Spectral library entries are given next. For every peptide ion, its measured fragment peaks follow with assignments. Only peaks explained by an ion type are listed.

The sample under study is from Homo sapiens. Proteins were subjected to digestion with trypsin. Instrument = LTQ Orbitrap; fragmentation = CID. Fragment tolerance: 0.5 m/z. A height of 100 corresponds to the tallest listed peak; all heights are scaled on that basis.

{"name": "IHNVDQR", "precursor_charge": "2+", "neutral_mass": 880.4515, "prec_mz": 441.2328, "MZ": [223.14,251.19,285.23,286.25,303.23,347.13,365.24,366.37,384.86,464.26,517.30,518.34,561.28,579.30,580.31,631.37,632.33], "h": [4.6,38.2,5.3,8.5,100.0,4.2,8.0,2.0,30.4,3.1,9.0,1.7,3.1,54.6,14.7,66.7,16.5], "ann": ["a2","b2","y2-H2O","y2-NH3","y2","b3-H2O","b3","b3 13C","y6^2","b4","y4","y4 13C","b5-H2O","b5","b5 13C","y5","y5 13C"]}
Estimated confidence: confident, 99%